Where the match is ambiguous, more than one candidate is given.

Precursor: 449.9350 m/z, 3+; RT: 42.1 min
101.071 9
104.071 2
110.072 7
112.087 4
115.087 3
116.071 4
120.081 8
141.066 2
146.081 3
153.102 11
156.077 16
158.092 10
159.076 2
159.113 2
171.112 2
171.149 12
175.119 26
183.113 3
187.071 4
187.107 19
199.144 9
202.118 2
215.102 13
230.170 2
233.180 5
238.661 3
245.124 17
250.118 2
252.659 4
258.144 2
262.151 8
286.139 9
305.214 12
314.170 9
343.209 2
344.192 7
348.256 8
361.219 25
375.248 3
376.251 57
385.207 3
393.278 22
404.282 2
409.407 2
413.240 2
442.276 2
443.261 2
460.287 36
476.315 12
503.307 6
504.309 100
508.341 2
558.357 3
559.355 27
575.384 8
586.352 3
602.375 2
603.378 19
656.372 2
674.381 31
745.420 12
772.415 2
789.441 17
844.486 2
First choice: [+304.2071]-AQVADVVVSR [99%]
Error: -0.8 ppm
Cleavages seen: 9 of 9
Protein match: Fatty acid synthase (FASN, P49327)
Position in protein: 1073-1082
Organism: Homo sapiens
Fragment matches:
504.309: b2
376.251: b1
460.287: y4
674.381: y6
559.355: y5
175.119: y1
361.219: y3
603.378: b3
187.107: internal VS
245.124: y2-NH3
789.441: b5
215.102: internal DV
171.149: internal VV-CO
745.420: y7
305.214: whole tag
476.315: a2
158.092: y1-NH3
199.144: internal VV
286.139: internal VAD
101.071: imm Q
314.170: internal DVV
262.151: y2
348.256: a1
575.384: a3
344.192: y3-NH3
187.071: internal AD
112.087: imm R-NH3
586.352: b3-NH3
385.207: internal VADV
159.076: internal AD-CO
442.276: y4-H2O
413.240: internal DVVV
772.415: b5-NH3
656.372: y6-H2O
171.112: internal VA
159.113: internal VS-CO
844.486: y8
343.209: y3-H2O
443.261: y4-NH3

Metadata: The material is from Homo sapiens. Recorded for this sample: strain: PC3; fraction: 7. The proteins underwent trypsin digestion. The spectra come from Q Exactive, and fragmentation was by HCD.